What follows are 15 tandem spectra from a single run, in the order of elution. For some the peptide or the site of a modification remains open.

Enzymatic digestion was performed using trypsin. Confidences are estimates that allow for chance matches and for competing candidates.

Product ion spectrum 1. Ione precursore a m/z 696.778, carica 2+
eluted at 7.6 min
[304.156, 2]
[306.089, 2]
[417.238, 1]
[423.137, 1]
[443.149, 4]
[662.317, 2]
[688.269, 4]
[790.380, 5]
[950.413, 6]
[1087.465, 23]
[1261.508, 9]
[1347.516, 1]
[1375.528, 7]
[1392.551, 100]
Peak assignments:
m/z 304.156: y2
m/z 417.238: y3
m/z 662.317: y5
m/z 790.380: y6
m/z 950.413: y7
m/z 1087.465: y8
m/z 306.089: b2
m/z 443.149: b3
m/z 423.137: b6^2+
m/z 688.269: prec-NH3^2+
m/z 1392.551: prec
Interpretation: (carb)-MMHC(cam)QNMLER, 0.65

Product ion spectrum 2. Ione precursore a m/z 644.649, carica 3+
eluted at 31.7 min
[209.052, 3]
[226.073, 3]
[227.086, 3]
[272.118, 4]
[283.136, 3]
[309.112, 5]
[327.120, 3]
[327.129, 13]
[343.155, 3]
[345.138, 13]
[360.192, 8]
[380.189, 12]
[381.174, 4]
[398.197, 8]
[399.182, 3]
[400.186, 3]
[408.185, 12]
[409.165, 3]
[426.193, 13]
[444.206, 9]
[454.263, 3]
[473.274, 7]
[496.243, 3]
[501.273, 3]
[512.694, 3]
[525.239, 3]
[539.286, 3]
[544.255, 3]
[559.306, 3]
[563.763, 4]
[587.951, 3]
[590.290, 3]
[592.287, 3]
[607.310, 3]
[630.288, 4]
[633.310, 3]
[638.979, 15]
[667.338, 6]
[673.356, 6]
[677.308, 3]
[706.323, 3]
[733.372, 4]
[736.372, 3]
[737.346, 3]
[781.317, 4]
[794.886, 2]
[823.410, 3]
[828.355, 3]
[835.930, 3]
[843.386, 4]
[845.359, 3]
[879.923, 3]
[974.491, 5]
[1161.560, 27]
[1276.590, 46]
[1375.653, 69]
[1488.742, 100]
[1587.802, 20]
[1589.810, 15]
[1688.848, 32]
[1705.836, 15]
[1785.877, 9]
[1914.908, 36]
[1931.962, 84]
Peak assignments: no assignments
Interpretation: no reliable match

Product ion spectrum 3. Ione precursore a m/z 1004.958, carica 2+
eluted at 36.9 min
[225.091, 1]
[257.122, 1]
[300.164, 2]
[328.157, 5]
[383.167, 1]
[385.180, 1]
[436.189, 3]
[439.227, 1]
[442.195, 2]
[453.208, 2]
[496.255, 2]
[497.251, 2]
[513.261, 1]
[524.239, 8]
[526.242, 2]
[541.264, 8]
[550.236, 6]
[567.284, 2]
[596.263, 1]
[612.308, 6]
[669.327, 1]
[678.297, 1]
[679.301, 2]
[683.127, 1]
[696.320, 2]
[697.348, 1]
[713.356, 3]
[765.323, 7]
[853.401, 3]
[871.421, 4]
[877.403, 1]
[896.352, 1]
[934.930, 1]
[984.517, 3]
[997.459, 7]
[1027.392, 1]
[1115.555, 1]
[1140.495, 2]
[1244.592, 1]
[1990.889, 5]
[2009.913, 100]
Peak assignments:
m/z 257.122: b3
m/z 328.157: b4
m/z 385.180: b5
m/z 442.195: b6
m/z 541.264: b7
m/z 612.308: b8
m/z 713.356: b9
m/z 871.421: b11
m/z 984.517: b12
m/z 596.263: y10-H2O^2+
m/z 524.239: b7-NH3
m/z 696.320: b9-NH3
m/z 853.401: b11-H2O
m/z 300.164: a4
Interpretation: AANAGGVATSALE(me)M(ox)C(cam)QNSAR, 0.15; or AANAGGVATSALEM(ox)C(cam)QNSAR(me), 0.15

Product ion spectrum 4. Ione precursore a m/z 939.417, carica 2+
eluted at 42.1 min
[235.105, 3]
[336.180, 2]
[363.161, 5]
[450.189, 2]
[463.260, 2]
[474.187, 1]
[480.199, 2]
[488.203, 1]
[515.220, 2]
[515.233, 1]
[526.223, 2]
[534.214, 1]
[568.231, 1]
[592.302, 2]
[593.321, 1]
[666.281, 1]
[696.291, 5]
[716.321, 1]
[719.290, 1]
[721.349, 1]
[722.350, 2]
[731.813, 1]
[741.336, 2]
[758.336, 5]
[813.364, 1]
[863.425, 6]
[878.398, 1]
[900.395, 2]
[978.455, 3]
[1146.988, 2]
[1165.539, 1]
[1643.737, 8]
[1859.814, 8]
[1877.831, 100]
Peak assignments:
m/z 463.260: y4
m/z 592.302: y5
m/z 721.349: y6
m/z 863.425: y8
m/z 978.455: y9
m/z 758.336: y13^2+
m/z 1643.737: y14
m/z 235.105: b2
m/z 363.161: b3
m/z 450.189: b4
m/z 900.395: b7
m/z 813.364: y14-H2O^2+
m/z 534.214: b5-NH3
m/z 696.291: b6-H2O
m/z 1877.831: prec
Interpretation: SFQSTYWDAAQ(deam)EGMKK, 0.90

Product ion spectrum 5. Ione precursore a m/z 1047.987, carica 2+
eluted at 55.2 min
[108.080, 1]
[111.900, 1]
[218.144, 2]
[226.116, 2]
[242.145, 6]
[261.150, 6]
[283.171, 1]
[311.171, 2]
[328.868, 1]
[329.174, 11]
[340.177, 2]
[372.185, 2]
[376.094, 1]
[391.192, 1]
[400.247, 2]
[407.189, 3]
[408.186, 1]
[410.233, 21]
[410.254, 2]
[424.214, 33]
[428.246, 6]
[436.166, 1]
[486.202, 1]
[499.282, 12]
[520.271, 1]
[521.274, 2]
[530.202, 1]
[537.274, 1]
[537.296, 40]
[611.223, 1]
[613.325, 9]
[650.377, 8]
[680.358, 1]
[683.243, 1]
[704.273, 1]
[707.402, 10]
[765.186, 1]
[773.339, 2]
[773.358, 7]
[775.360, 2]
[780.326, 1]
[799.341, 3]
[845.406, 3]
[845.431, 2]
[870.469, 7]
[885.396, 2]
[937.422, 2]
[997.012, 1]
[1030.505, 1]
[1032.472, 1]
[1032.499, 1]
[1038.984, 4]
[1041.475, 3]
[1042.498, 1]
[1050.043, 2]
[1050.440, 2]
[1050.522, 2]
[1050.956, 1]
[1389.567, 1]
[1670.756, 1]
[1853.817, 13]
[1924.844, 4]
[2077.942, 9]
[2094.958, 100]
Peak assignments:
m/z 261.150: y2
m/z 424.214: y3
m/z 537.296: y4
m/z 650.377: y5
m/z 707.402: y6
m/z 870.469: y7
m/z 1030.505: y8
m/z 1853.817: y15
m/z 1924.844: y16
m/z 242.145: b2
m/z 329.174: b3
m/z 428.246: b4
m/z 499.282: b5
m/z 613.325: b6
m/z 773.358: b7
m/z 407.189: y3-NH3
m/z 520.271: y4-NH3
m/z 311.171: b3-H2O
m/z 410.233: b4-H2O
m/z 1038.984: prec-H2O^2+
m/z 372.185: int. SVAN
m/z 391.192: int. IYN
Interpretation: (cam)-IASVANC(cam)YEC(cam)YGIIYNK, 0.90

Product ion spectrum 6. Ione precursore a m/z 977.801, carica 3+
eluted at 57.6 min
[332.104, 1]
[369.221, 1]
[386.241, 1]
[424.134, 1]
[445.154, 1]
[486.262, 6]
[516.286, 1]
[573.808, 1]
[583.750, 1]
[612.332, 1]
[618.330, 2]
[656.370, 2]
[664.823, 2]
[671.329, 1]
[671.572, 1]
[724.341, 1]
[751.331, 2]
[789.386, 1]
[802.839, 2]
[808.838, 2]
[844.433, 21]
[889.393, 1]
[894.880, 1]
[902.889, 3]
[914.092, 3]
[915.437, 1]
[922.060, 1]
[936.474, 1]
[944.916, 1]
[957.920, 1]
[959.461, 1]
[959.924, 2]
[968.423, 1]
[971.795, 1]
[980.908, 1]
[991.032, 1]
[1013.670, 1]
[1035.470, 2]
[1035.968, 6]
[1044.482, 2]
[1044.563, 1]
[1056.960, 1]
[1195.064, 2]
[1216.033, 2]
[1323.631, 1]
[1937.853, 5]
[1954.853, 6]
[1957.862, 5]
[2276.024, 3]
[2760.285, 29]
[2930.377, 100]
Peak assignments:
m/z 618.330: y5
m/z 844.433: y7
m/z 1044.563: y9
m/z 959.461: y17^2+
m/z 2760.285: y25
m/z 486.262: b5
m/z 656.370: b7
m/z 386.241: y3-H2O
m/z 1323.631: y24-NH3^2+
m/z 1035.470: b20-NH3^2+
m/z 971.795: prec-NH3^3+
m/z 2930.377: prec
m/z 332.104: int. DDT
m/z 1035.968: b20-NH3^2+ isotope
Interpretation: GLPAFGIYGHDVQEADDTSIPEDVKEK via the M+1 peak, 0.30; or GLPAFGIYGHDVQ(deam)EADDTSIPEDVKEK, 0.15

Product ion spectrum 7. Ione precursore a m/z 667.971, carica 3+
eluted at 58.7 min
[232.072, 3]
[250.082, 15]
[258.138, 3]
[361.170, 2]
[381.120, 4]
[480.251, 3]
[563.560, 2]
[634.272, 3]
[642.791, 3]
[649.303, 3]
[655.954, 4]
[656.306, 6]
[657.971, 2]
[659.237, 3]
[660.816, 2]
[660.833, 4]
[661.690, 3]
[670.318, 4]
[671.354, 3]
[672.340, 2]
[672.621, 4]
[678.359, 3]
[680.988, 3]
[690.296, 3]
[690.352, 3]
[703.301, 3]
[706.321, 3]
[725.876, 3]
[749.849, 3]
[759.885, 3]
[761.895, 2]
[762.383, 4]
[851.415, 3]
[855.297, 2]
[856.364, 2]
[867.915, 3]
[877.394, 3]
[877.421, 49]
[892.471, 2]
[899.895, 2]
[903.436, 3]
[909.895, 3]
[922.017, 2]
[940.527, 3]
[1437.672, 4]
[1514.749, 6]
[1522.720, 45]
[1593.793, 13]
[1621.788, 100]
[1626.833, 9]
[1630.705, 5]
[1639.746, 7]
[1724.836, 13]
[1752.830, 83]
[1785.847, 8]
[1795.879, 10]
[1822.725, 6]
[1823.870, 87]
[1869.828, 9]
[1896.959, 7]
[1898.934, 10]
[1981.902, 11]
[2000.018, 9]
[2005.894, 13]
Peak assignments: no assignments
Interpretation: unidentified

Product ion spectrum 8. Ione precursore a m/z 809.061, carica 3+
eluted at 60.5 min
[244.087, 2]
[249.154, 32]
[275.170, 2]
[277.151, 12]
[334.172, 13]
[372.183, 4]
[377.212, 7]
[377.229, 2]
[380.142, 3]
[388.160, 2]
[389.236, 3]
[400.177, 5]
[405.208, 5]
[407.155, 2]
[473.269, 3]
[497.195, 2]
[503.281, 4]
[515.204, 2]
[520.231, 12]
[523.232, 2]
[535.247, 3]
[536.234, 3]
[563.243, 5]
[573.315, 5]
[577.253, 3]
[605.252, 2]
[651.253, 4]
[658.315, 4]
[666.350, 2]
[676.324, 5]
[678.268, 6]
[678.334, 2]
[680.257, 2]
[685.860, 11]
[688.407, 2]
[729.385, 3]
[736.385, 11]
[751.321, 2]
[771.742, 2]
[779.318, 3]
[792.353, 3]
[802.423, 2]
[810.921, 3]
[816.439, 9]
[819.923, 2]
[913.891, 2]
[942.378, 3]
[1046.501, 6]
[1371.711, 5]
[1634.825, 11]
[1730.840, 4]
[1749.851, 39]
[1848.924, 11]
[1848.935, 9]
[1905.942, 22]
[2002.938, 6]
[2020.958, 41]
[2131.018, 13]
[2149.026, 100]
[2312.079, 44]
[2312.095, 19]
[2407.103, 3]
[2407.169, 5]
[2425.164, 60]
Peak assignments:
m/z 389.236: y3
m/z 503.281: y4
m/z 816.439: y7
m/z 685.860: y12^2+
m/z 736.385: y13^2+
m/z 1634.825: y14
m/z 1749.851: y15
m/z 1848.924: y16
m/z 1905.942: y17
m/z 2020.958: y18
m/z 1046.501: y19^2+
m/z 2149.026: y20
m/z 2312.095: y21
m/z 277.151: b2
m/z 334.172: b3
m/z 405.208: b4
m/z 520.231: b5
m/z 577.253: b6
m/z 676.324: b7
m/z 2002.938: y18-H2O
m/z 2131.018: y20-H2O
m/z 658.315: b7-H2O
m/z 249.154: a2
m/z 2425.164: prec
m/z 380.142: int. DYT
m/z 407.155: int. YGAD
Interpretation: IYGADGVDYTPEAD(me)KEIANLEK, 0.55; or IYGADGVDYTPE(me)ADKEIANLEK, 0.25; or IYGADGVDYTPEADK(me)EIANLEK, 0.10

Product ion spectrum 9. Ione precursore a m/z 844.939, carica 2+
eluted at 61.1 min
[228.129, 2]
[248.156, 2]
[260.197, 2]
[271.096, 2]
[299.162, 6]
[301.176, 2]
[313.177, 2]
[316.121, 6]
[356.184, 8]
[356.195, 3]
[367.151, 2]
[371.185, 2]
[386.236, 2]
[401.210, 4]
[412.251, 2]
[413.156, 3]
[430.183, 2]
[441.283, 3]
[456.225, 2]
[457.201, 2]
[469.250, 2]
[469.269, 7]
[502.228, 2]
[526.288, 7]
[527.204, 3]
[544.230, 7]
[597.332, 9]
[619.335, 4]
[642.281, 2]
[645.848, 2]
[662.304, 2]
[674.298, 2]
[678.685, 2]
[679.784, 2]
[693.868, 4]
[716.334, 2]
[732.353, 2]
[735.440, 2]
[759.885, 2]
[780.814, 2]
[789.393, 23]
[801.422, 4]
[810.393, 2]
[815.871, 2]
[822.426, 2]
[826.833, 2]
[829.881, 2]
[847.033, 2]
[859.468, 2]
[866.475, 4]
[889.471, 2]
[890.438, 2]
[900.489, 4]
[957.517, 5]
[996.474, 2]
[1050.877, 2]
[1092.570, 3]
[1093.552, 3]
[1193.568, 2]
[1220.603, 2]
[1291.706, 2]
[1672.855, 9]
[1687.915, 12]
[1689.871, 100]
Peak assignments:
m/z 248.156: y2
m/z 789.393: y7
m/z 1092.570: y10
m/z 1220.603: y12
m/z 759.885: y15^2+
m/z 356.195: b3
m/z 469.269: b4
m/z 526.288: b5
m/z 597.332: b6
m/z 801.422: b8
m/z 900.489: b9
Interpretation: (cam)-IQGIGAGFVPDTLDTK, 0.90

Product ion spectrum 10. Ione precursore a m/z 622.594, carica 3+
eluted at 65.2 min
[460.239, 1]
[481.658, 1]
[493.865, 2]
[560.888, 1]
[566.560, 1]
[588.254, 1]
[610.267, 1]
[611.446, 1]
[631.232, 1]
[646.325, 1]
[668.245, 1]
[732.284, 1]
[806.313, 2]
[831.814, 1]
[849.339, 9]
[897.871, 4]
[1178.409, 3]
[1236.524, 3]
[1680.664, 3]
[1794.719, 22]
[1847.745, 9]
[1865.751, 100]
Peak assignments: no assignments
Interpretation: no confident match

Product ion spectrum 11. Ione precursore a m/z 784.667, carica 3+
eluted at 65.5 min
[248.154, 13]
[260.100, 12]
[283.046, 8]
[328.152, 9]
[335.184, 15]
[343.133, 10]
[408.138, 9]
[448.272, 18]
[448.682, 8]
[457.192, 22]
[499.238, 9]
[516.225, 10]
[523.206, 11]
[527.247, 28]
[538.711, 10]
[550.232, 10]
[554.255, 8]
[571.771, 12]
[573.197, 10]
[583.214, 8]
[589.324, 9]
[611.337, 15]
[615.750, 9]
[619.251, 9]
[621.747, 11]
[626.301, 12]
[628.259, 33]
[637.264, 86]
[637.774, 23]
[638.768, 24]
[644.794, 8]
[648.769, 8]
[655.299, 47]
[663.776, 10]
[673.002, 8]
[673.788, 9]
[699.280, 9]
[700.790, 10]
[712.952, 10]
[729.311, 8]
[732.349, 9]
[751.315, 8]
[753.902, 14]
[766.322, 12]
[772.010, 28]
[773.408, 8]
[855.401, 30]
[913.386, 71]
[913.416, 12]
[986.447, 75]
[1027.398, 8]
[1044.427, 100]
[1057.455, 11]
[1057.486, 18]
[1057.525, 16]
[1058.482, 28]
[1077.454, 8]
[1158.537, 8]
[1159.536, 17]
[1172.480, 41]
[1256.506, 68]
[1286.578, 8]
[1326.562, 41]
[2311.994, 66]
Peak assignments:
m/z 448.272: y4
m/z 611.337: y5
m/z 855.401: y7
m/z 986.447: y8
m/z 1057.486: y9
m/z 1158.537: y10
m/z 1286.578: y11
m/z 913.386: y15^2+
m/z 1077.454: y18^2+
m/z 527.247: b5
m/z 655.299: b6
m/z 408.138: int. DEY
m/z 554.255: int. PQEAQ
Interpretation: TPQEAQEEMQTAMDEYLSTK with a sodium ion in place of a proton (+21.982 Da) (unlocalised), 0.90

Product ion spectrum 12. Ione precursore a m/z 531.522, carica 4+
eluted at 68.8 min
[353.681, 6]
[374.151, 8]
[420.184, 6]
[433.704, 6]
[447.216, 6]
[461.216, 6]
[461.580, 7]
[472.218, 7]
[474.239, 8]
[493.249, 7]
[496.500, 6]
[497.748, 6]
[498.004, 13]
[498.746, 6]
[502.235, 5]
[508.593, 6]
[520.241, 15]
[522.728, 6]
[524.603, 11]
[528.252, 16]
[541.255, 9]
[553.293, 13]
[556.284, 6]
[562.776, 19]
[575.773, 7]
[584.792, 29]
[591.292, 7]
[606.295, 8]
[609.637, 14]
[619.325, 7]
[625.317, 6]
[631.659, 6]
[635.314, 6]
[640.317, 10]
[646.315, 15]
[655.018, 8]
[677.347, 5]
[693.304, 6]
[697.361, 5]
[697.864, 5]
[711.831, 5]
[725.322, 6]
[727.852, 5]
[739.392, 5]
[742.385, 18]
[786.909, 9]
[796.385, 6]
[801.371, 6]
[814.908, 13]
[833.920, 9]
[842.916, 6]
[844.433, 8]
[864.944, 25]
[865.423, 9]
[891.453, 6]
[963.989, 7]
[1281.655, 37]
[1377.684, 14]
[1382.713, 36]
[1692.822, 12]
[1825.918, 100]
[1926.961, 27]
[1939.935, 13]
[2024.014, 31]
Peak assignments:
m/z 528.252: y10^2+
m/z 584.792: y11^2+
m/z 1281.655: y12
m/z 1382.713: y13
m/z 742.385: y14^2+
m/z 864.944: y17^2+
m/z 1825.918: y18
m/z 1926.961: y19
m/z 963.989: y19^2+
m/z 2024.014: y20
m/z 553.293: b6
m/z 865.423: y8-H2O
m/z 433.704: y8-NH3^2+
Interpretation: VPTPTGSTTILTAVVEGNVTK and a calcium ion in place of two protons (+37.947 Da), position not fixed by the fragments, 0.90

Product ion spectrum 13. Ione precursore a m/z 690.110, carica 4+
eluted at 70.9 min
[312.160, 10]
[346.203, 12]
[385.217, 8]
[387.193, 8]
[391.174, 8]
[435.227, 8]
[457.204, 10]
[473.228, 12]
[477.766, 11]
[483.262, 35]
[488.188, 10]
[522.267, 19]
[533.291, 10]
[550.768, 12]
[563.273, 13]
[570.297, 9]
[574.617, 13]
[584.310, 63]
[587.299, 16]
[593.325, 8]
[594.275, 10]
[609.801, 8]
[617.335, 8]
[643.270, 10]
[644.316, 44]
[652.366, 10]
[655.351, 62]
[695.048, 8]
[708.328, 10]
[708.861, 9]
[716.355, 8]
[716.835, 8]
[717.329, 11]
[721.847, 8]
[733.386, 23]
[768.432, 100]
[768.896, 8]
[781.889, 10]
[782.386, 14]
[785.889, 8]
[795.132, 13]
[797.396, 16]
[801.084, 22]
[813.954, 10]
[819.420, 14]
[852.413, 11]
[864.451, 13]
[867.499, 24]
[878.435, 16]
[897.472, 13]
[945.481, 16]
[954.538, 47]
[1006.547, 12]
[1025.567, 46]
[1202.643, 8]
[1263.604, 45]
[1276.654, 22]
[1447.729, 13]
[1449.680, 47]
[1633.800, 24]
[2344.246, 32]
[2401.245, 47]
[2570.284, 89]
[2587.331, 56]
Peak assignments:
m/z 346.203: y3
m/z 483.262: y4
m/z 584.310: y5
m/z 655.351: y6
m/z 768.432: y7
m/z 867.499: y8
m/z 954.538: y9
m/z 477.766: y9^2+
m/z 1025.567: y10
m/z 695.048: y20^3+
m/z 2344.246: y22
m/z 2401.245: y23
m/z 801.084: y23^3+
m/z 2587.331: y24
m/z 2570.284: y24-NH3
m/z 391.174: int. WGF
Interpretation: AVWGFNGTER(me)PGAVYLASVLATHAQK, 0.15; or AVWGFNGTE(me)RPGAVYLASVLATHAQK, 0.15

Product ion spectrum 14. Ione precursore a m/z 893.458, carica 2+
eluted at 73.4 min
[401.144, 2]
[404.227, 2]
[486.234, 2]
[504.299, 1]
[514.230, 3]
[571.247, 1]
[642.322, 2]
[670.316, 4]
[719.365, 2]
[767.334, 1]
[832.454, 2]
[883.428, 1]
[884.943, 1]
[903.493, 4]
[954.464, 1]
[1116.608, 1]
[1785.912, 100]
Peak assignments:
m/z 404.227: y3
m/z 719.365: y6
m/z 832.454: y7
m/z 903.493: y8
m/z 1116.608: y10
m/z 401.144: b3
m/z 514.230: b4
m/z 571.247: b5
m/z 670.316: b6
m/z 883.428: b8
m/z 954.464: b9
m/z 642.322: b12^2+
m/z 767.334: b7-NH3
m/z 486.234: a4
m/z 884.943: prec-NH3^2+
m/z 1785.912: prec
Interpretation: C(pyrocam)KELGVNVALSEVWAK, 0.70

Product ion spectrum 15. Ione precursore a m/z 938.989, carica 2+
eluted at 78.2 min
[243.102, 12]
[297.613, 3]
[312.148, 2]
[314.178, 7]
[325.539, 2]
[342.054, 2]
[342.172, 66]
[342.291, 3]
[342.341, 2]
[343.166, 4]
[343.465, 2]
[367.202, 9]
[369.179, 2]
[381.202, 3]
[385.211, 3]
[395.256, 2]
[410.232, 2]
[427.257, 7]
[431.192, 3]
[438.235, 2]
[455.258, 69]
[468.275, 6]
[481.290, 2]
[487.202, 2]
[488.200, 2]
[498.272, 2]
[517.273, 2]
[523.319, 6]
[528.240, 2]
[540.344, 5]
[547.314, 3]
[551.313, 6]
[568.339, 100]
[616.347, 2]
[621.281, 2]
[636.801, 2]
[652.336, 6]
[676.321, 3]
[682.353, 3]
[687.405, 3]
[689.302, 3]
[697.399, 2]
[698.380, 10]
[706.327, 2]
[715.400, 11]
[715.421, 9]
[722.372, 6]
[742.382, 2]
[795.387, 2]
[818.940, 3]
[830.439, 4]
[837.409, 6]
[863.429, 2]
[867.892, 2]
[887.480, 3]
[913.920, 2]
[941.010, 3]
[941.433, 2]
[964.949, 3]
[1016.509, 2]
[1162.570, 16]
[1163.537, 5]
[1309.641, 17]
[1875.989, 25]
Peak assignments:
m/z 367.202: y3
m/z 722.372: y7
m/z 837.409: y8
m/z 1162.570: y11
m/z 1309.641: y12
m/z 342.172: b3
m/z 455.258: b4
m/z 568.339: b5
m/z 715.421: b6
m/z 438.235: b4-NH3
m/z 551.313: b5-NH3
m/z 697.399: b6-H2O
m/z 698.380: b6-NH3
m/z 314.178: a3
m/z 540.344: a5
Interpretation: (cam)-ANVLIFPDLDAGNIGYK, 0.40